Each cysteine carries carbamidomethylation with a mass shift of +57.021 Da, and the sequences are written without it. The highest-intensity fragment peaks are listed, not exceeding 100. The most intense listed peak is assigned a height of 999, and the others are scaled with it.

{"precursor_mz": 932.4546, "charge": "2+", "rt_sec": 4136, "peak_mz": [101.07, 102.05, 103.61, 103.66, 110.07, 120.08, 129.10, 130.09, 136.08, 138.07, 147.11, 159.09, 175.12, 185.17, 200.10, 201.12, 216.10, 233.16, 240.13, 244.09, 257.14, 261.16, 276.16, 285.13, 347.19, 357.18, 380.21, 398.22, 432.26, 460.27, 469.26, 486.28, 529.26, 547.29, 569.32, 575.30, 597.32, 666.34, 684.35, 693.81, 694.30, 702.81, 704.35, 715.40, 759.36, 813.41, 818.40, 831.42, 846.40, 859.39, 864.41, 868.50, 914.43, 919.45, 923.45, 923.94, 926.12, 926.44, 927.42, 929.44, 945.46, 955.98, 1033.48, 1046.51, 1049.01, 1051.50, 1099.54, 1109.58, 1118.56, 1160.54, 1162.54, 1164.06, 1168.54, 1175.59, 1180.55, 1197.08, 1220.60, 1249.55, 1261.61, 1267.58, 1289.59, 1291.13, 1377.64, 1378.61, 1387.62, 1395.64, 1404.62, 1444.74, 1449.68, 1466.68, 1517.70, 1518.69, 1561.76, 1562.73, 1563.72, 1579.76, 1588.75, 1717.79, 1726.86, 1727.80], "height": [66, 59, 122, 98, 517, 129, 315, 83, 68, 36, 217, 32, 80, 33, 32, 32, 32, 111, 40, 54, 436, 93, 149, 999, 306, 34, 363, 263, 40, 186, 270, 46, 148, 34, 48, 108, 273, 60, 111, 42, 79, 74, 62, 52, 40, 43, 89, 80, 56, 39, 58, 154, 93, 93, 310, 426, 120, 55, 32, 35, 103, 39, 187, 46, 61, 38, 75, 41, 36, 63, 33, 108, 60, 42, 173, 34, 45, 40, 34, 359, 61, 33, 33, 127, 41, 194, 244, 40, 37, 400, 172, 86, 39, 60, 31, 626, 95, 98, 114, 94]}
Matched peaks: y1 +K = 147.11, y2 +E = 276.16, y3 +A = 347.19, y4 +I = 460.27, y5 +D = 575.30, y6 +E = 704.35, y7 +N = 818.40, y8 +T = 919.45, y9 +N = 1033.48, y10 +F = 1180.55, y11 +S = 1267.58, y12 +Q = 1395.64, y13 +A = 1466.68, y14 +L = 1579.76, b2 +HF = 285.13, b3 +L = 398.22, b4 +A = 469.26, b5 +Q = 597.32, b6 +S = 684.35, b7 +F = 831.42, b8 +N = 945.46, b9 +T = 1046.51, b10 +N = 1160.54, b11 +E = 1289.59, b12 +D = 1404.62, b12^2 = 702.81, b13 +I = 1517.70, b13^2 = 759.36, b14 +A = 1588.75, b15 +E = 1717.79, b15^2 = 859.39, y1-18 = 129.10, y1-17 = 130.09, y10-18 = 1162.54, y12-18 = 1377.64, y12-17 = 1378.61, y14-18 = 1561.76, y14-17 = 1562.73, b3-18 = 380.21, b6-18 = 666.34, b7-18 = 813.41, b12-18^2 = 693.81, b12-17^2 = 694.30, a2 = 257.14, a5 = 569.32, precursor-18^2 = 923.45, precursor-17^2 = 923.94, AQ internal = 200.10, QS internal = 216.10, FL-28 internal = 233.16, NE internal = 244.09, FL internal = 261.16, Imm-Q = 101.07, Imm-E = 102.05, Imm-H = 110.07, Imm-F = 120.08
ID: HFLAQSFNTNEDIAEK
ID confidence: 0.99
PTMs: none | Elemental formula: C82H122N22O28 | Precursor mass error: +7.9 ppm | Observed mass: 1862.895 Da | Order not shown by the fragments: H1-F2

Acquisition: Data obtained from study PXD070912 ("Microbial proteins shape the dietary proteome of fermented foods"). Bead-beating lysis in 5% SDS, S-Trap digestion with trypsin, 1 µg peptides on 75 cm PepMap C18 nanoLC, 140 min gradient, Orbitrap Exploris 480 DDA top-15. The sample: material: tempeh; extract: SDS lysate, S-Trap tryptic peptides. Protein cleavage by trypsin. MS2 spectra: HCD, acquired on Orbitrap Exploris 480.